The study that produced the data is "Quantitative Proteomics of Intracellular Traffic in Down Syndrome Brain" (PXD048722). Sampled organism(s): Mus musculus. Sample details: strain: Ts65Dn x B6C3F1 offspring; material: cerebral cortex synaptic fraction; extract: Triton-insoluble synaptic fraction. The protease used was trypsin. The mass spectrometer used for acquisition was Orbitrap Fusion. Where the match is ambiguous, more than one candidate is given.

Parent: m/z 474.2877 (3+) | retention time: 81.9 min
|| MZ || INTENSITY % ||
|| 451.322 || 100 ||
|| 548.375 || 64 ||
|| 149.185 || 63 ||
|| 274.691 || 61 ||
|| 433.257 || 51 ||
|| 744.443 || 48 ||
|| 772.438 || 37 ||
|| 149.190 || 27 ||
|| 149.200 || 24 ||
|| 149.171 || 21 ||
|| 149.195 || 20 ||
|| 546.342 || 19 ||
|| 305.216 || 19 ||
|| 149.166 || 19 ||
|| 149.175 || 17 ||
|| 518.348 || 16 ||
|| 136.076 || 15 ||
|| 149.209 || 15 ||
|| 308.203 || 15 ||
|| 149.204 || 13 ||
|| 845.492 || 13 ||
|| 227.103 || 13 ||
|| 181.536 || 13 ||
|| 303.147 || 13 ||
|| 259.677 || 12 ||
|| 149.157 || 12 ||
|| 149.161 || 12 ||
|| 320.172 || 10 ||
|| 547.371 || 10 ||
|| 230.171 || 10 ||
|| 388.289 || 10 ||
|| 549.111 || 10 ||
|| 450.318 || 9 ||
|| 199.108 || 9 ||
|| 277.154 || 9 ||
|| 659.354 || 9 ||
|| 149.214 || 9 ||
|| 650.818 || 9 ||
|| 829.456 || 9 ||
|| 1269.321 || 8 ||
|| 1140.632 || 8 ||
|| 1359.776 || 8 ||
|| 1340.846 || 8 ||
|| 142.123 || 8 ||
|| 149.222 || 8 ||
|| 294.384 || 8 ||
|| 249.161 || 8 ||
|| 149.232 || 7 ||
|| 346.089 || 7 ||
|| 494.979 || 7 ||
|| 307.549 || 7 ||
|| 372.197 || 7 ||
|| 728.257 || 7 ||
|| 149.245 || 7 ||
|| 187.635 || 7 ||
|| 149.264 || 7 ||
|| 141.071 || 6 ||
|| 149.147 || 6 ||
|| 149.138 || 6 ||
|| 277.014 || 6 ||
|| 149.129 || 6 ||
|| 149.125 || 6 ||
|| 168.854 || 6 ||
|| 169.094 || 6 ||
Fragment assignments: 451.322: y1 +K(+304.21), 548.375: y2 +P, 274.691: y2 2+, 277.154: b2 +LY, 433.257: b3 +R, 546.342: b4 +L, 772.438: b6 +PE, 249.161: a2, 518.348: a4, 744.443: a6, 136.076: imm Y, 305.216: whole tag
Proposed sequence: LYRLPETPK(+304.21)
Est. probability: 99%
Elemental formula: C60[13C]7H110N14[15N]2O17
Calculated monoisotopic mass: 1419.8410 Da
Matched intensity: 43%
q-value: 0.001
Protein: Glycylpeptide N-tetradecanoyltransferase 1 (Nmt1, O70310)
Protein's organism: Mus musculus
Observed mass: 1419.841 Da
Residues whose order the peaks leave open: L1-Y2, P5-E6